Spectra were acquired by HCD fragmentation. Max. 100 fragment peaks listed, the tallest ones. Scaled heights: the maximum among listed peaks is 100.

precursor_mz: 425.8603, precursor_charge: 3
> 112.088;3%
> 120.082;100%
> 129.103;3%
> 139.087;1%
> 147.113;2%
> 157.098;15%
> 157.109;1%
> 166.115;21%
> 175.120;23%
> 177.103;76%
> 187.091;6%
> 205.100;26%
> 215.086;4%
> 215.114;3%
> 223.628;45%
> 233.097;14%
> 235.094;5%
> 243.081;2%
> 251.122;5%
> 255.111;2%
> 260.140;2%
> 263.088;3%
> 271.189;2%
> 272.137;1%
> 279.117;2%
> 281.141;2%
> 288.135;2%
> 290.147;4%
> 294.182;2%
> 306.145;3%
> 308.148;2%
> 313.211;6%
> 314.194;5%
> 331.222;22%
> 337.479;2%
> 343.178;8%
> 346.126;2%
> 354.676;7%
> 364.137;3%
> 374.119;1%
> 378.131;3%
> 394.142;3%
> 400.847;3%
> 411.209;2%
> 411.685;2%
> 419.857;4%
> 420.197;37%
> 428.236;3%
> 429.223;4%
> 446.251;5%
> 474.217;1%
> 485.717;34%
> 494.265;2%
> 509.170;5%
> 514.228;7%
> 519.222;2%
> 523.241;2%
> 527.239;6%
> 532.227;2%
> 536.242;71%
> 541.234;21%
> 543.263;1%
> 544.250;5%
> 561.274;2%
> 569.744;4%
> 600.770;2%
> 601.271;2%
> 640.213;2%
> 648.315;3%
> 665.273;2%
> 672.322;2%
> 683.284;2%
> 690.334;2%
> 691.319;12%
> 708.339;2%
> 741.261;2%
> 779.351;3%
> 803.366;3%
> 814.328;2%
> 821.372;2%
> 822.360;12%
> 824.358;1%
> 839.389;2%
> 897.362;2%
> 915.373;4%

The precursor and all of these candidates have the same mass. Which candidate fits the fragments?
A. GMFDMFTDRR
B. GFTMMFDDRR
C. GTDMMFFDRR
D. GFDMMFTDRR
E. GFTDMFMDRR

B. Matched ions (b and y): 6 for A, 15 for B, 5 for C, 7 for D and 9 for E.

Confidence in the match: 99%
Peak assignments:
mz,ion
112.088,imm R-NH3
120.082,imm F
157.109,y1-H2O
166.115,y2(2+)
175.120,y1
177.103,a2
205.100,b2
215.086,internal TM-H2O
215.114,y3-NH3(2+)
223.628,y3(2+)
233.097,internal TM
235.094,internal MM-CO
251.122,internal MF-CO
263.088,internal MM
272.137,y4-H2O(2+)
279.117,internal MF
281.141,y4(2+)
288.135,b3-H2O
306.145,b3
313.211,y2-H2O
314.194,y2-NH3
331.222,y2
346.126,internal TMM-H2O
354.676,y5(2+)
364.137,internal TMM
378.131,internal FDD
394.142,internal MFD
411.685,y6-NH3(2+)
419.857,precursor-H2O(3+)
420.197,y6(2+)
428.236,y3-H2O
429.223,y3-NH3
446.251,y3
485.717,y7(2+)
509.170,internal MFDD
527.239,y8-H2O(2+)
536.242,y8(2+)
543.263,y4-H2O
544.250,y4-NH3
561.274,y4
600.770,y9-H2O(2+)
601.271,y9-H2O(2+) 13C
690.334,y5-H2O
691.319,y5-NH3
708.339,y5
821.372,y6-H2O
822.360,y6-NH3
839.389,y6